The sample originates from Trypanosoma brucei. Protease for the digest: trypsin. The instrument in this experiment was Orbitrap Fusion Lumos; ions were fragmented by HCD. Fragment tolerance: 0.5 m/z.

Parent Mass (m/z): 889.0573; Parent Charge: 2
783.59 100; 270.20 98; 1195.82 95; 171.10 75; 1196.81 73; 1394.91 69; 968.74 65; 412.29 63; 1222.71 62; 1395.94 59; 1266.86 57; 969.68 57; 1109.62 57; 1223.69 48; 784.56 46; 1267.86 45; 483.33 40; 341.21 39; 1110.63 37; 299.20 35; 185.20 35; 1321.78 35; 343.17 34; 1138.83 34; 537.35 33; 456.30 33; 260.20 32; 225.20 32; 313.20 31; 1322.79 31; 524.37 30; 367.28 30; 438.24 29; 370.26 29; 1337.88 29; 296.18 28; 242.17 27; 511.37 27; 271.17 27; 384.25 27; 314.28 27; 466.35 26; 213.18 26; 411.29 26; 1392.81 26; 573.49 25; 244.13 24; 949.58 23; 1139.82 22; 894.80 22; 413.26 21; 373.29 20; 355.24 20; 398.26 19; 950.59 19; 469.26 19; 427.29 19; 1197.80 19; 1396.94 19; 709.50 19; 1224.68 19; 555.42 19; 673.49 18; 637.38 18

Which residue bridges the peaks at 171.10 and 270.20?
The gap equals 99.10 and corresponds to valine (V), which has a residue mass of 99.07.

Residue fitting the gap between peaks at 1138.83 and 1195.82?
The spacing of 56.99 matches glycine (G), whose residue mass is 57.02.

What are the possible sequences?
VAVLGAAGGIGQPLSLILK
Probability correct: 99%

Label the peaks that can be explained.
b2 171.10, a3 or y2-18 242.17, y2 260.20, b3 270.20, a4 or y3-18 355.24, y3 373.29, b6 511.37, y5-18 555.42, y5 573.49, y7 783.59, y7 M+1 784.56, y9 968.74, y11 1138.83, y11 M+1 1139.82, y12 1195.82, y12 M+1 1196.81, y13 1266.86, y13 M+1 1267.86, y14 1337.88, y15 1394.91, y15 M+1 1395.94

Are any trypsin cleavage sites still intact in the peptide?
No.

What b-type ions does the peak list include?
b2, b3 and b6.

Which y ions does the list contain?
y2, y3, y5, y7, y9, y11, y12, y13, y14 and y15.